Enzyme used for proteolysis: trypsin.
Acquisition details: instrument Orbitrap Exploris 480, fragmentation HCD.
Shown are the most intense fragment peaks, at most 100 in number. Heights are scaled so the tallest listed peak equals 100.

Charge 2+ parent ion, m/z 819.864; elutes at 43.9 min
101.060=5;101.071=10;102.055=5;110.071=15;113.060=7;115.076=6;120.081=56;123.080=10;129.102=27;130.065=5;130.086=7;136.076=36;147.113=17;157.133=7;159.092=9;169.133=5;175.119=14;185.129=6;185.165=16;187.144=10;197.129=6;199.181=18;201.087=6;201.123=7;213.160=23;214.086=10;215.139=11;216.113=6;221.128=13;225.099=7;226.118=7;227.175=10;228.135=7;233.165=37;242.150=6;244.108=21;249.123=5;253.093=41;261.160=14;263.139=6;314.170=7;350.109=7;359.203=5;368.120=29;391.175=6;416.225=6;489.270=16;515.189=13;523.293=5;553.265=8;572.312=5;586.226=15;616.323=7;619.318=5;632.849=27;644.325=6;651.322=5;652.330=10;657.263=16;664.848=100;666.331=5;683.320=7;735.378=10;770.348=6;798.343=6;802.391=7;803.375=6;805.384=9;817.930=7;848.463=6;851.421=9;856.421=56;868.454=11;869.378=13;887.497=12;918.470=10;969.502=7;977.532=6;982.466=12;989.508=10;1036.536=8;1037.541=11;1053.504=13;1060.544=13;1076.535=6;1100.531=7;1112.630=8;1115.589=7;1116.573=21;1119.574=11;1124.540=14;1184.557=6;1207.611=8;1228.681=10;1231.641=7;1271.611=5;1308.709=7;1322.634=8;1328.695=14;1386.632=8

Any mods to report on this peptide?
Yes. Modification list: oxidation on M12.

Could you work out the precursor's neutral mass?
Applying (m/z − 1.00728) × 2 yields 1637.713 Da.

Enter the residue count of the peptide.
The peptide is 14 residues long.

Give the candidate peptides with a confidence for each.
{"DHDFAAIADFDM[+15.9949]VR": "near certain, 99%"}

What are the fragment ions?
175.12 [y1+ +R], 683.32 [y5+], 798.34 [y6+ +D], 869.38 [y7+ +A], 982.47 [y8+ +I], 1053.50 [y9+ +A], 1124.54 [y10+ +A], 1271.61 [y11+ +F], 1386.63 [y12+ +D], 253.09 [b2+ +DH], 368.12 [b3+ +D], 515.19 [b4+ +F], 586.23 [b5+ +A], 657.26 [b6+ +A], 770.35 [b7+ +I], 619.32 [y5-CH4SO+], 805.38 [y7-CH4SO+], 918.47 [y8-CH4SO+], 989.51 [y9-CH4SO+], 1060.54 [y10-CH4SO+], 1207.61 [y11-CH4SO+], 1322.63 [y12-CH4SO+], 350.11 [b3-H2O+], 225.10 [a2+], 110.07 [immonium H], 120.08 [immonium F]

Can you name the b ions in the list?
b2, b3, b4, b5, b6 and b7.

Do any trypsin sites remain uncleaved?
Count: 0.